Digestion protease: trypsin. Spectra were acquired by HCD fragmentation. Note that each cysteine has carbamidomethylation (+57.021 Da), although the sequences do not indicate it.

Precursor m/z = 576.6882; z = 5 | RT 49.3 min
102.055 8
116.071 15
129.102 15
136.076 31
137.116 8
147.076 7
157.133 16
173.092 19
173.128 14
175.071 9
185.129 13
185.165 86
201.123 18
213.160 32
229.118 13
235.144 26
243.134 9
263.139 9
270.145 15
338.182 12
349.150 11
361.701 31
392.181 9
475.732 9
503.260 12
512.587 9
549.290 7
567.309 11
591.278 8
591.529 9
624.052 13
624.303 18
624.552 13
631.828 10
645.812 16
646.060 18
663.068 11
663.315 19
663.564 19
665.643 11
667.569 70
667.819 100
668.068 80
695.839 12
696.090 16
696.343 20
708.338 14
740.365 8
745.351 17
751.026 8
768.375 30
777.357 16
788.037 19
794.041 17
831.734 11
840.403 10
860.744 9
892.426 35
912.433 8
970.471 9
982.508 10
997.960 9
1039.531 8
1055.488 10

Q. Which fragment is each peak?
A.
* 338.182 = y2
* 361.701 = y5²⁺
* 503.260 = y8²⁺
* 567.309 = y9²⁺
* 631.828 = y10²⁺
* 696.343 = y11²⁺
* 768.375 = y13²⁺
* 512.587 = y13³⁺
* 997.960 = y17²⁺
* 665.643 = y17³⁺
* 708.338 = y18³⁺
* 751.026 = y19³⁺
* 794.041 = y20³⁺
* 831.734 = y21³⁺
* 860.744 = y22³⁺
* 213.160 = b2
* 185.165 = a2
* 102.055 = Imm-E
* 136.076 = Imm-Y

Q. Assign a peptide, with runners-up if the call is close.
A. VLSSIEQKSNEEGSEEKGPEVREYR
Certainty: high

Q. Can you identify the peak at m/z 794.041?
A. The identity of the m/z 794.041 peak is y20³⁺: the last 20 residues (EQKSNEEGSEEKGPEVREYR), charge 3+.

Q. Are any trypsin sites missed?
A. missed=3; after K8, K17 and R22.